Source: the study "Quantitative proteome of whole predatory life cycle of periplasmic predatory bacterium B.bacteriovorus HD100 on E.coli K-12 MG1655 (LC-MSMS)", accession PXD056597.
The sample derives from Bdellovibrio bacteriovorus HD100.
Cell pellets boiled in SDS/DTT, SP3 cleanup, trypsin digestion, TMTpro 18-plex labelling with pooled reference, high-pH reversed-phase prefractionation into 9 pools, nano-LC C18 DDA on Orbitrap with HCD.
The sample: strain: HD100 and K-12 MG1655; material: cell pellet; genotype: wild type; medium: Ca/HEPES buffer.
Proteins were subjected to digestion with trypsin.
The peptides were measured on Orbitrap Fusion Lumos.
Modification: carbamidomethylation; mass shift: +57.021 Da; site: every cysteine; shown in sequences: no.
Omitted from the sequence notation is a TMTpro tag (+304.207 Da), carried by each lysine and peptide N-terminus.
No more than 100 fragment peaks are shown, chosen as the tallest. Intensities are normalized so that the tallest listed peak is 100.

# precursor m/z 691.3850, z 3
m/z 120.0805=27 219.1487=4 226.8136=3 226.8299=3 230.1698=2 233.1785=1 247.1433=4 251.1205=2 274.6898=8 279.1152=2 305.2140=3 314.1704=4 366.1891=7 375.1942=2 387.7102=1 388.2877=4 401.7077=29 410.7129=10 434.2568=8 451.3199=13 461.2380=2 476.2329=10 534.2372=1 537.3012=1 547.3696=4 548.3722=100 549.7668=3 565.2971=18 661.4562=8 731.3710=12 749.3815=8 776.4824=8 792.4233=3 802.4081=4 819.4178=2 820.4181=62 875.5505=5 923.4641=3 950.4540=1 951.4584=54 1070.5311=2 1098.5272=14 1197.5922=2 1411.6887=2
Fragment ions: 451.3199 y1 +K; 548.3722 y2 +P; 274.6898 y2(2+); 661.4562 y3 +L; 776.4824 y4 +D; 875.5505 y5 +V; 434.2568 b1 +E; 565.2971 b2 +M; 749.3815 b4 +PS; 820.4181 b5 +A; 951.4584 b6 +M; 1098.5272 b7 +F; 1197.5922 b8 +V; 1411.6887 b10 +VD; 731.3710 b4-H2O; 802.4081 b5-H2O; 537.3012 a2; 792.4233 a5; 923.4641 a6; 1070.5311 a7; 219.1487 int FV-CO; 247.1433 int FV; 251.1205 int MF-CO; 279.1152 int MF; 314.1704 int VVD; 461.2380 int FVVD; 534.2372 int PSAMF; 120.0805 Imm-F; 305.2140 whole tag
Candidate sequences:
1) EMPSAMFVVDLPK | 0.99
Mods: only the fixed ones; Error: -0.5 ppm; Explained intensity: 83%; Bond coverage: 11 of 12; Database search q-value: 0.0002; Protein match: Small ribosomal subunit protein uS2 (rpsB, Q6MGY6); Residues: 156-168; Order taken from the database: P3-S4